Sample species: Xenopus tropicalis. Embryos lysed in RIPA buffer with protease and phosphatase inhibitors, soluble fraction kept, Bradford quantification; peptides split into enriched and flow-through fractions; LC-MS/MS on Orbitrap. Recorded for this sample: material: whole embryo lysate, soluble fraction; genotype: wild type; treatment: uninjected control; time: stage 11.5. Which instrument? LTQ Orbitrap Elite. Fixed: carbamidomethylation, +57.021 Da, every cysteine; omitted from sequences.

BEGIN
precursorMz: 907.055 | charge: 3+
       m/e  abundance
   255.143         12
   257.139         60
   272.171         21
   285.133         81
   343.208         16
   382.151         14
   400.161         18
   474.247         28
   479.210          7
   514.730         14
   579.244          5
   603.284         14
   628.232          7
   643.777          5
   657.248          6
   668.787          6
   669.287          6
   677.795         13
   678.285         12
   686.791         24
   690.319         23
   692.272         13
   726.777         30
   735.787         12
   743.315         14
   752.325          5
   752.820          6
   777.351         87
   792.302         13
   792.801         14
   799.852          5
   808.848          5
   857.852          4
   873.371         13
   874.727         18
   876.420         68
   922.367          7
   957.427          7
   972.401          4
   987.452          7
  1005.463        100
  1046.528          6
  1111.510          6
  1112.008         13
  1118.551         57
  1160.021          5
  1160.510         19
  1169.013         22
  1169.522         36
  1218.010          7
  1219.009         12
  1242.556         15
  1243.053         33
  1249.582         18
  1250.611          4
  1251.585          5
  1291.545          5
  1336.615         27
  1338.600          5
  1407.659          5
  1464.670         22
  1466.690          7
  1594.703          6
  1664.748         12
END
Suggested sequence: HFDSTGRSS[Phospho]AEGASMIEVSSEMAPR
Confidence: 0.35
Next best: HFDSTGRS[Phospho]SAEGASMIEVSSEMAPR - 0.30; HFDS[Phospho]TGRSSAEGASMIEVSSEMAPR - 0.20; HFDST[Phospho]GRSSAEGASMIEVSSEMAPR - 0.10
Observed mass: 2718.143 Da
Annotated peaks under the best match: 255.143 (y2-NH3+) | 257.139 (a2+) | 272.171 (y2+) | 285.133 (b2+) | 343.208 (y3+) | 382.151 (b3-H2O+) | 400.161 (b3+) | 474.247 (y4+) | 479.210 (b9-H3PO4++) | 514.730 (b10-H3PO4++) | 579.244 (b11-H3PO4++) | 603.284 (y5+) | 628.232 (b11++) | 686.791 (b14-H3PO4++) | 690.319 (y6+) | 692.272 (b13++) | 726.777 (b14-H2O++) | 735.787 (b14++) | 752.325 (b15-H3PO4++) | 752.820 (b15-H3PO4++ iso1) | 777.351 (y7+) | 792.302 (b15-H2O++) | 792.801 (b15-NH3++) | 808.848 (b16-H3PO4++) | 857.852 (b16++) | 873.371 (b17-H3PO4++) | 876.420 (y8+) | 922.367 (b17++) | 957.427 (b9-H3PO4+) | 987.452 (y9-H2O+) | 1005.463 (y9+) | 1111.510 (y22-H3PO4++) | 1112.008 (y22-H3PO4++ iso1) | 1118.551 (y10+) | 1160.510 (y22++) | 1169.013 (y23-H3PO4++) | 1169.522 (y23-H3PO4++ iso1) | 1218.010 (y23++) | 1242.556 (y24-H3PO4++) | 1243.053 (y24-H3PO4++ iso1) | 1249.582 (y11+) | 1291.545 (y24++) | 1336.615 (y12+) | 1407.659 (y13+) | 1464.670 (y14+) | 1664.748 (y16+)